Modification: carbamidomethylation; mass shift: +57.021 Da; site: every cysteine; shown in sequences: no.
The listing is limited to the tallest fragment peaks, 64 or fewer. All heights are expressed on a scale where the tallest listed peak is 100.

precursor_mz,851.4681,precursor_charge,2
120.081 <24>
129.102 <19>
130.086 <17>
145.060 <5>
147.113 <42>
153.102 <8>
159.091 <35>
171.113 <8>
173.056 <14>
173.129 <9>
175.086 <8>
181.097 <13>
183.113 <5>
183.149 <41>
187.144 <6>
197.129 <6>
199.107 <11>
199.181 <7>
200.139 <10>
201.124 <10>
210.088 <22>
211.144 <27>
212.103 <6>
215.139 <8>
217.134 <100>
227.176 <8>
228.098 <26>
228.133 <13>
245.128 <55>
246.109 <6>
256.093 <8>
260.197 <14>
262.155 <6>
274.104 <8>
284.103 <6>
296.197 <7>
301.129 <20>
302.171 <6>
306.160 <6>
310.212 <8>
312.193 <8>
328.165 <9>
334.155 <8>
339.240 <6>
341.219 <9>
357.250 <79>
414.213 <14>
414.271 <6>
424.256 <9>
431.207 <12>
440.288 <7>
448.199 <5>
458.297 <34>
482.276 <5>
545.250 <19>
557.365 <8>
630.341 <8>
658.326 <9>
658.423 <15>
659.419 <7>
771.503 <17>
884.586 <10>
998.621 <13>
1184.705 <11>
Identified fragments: y1 (147.113), y2 (260.197), y3 (357.250), y4 (458.297), y5 (557.365), y7 (771.503), y8 (884.586), y9 (998.621), y10 (1184.705), b2 (173.056), b3 (274.104), y1-H2O (129.102), y1-NH3 (130.086), y3-H2O (339.240), y4-H2O (440.288), b3-H2O (256.093), a2 (145.060), a3 (246.109), internal-TVT (302.171), internal-TPI (312.193), internal-NLL (341.219), internal-WNL (414.213), internal-PFW (431.207), internal-FWN (448.199), internal-PFWN (545.250), Imm-F (120.081), Imm-W (159.091)
Call: DGTPFWNLLTVTPIK
Confidence: 0.99
Mods: none; Molecular formula: C81H124N18O22; Monoisotopic mass: 1700.9138 Da; Bond coverage: 11 of 14; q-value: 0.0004; Taxon: Chlamydomonas reinhardtii

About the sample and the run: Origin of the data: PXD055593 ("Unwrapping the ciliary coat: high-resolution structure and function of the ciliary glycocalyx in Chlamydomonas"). The origin of the sample is Chlamydomonas reinhardtii. The study characterises the ciliary glycocalyx of Chlamydomonas reinhardtii, whose main component is the mucin-like glycoprotein FMG1B, using cryo-EM, cryo-ET and proteomics, and compares wild type with fmg1b and fmg1a-fmg1b mutants. The runs deposited here are in-source CID LC-MS/MS analyses of isolated cilia from the wild-type strain, used to identify N-glycosites of FMG1B. Protease: trypsin. Mass spectrometer Q Exactive HF, fragmentation HCD.